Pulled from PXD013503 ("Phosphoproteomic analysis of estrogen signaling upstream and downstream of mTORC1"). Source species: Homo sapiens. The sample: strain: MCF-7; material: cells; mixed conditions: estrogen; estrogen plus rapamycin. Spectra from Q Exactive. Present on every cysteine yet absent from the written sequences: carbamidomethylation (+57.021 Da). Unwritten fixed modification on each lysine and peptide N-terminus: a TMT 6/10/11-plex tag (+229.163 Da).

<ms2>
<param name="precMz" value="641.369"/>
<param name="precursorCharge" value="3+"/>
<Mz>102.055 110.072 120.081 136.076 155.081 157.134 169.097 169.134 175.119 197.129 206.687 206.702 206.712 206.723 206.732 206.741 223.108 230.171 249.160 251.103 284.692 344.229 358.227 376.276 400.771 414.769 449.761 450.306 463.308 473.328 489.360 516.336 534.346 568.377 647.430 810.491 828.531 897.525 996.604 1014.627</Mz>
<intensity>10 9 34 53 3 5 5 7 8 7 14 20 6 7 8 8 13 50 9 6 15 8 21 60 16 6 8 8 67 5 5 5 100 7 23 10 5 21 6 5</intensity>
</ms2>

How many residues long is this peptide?
Peptide length = 12 residues.

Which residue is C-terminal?
Lysine [K].

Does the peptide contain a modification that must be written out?
Yes. What should be reported: phosphorylation on S3.

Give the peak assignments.
376.276 = y1, 463.308 = y2, 534.346 = y3, 647.430 = y4, 810.491 = y5, 897.525 = y6, 516.336 = y3-H2O, 568.377 = b3-H3PO4, 284.692 = b3-H3PO4^2, 358.227 = b4-H3PO4^2, 828.531 = b5-H3PO4, 414.769 = b5-H3PO4^2, 1014.627 = b7-H3PO4, 223.108 = internal-SY-CO, 251.103 = internal-SY, 120.081 = imm F, 136.076 = imm Y, 230.171 = tag ion

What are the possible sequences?
1. RLS[+79.9663]FLVSYIASK | very strong, 99%

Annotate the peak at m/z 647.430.
m/z 647.430: y4, the last 4 residues (IASK), charge 1+.

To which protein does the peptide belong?
Glutamine--tRNA ligase (QARS1, P47897), residues 68 to 79.

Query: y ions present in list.
y1, y2, y3, y4, y5 and y6.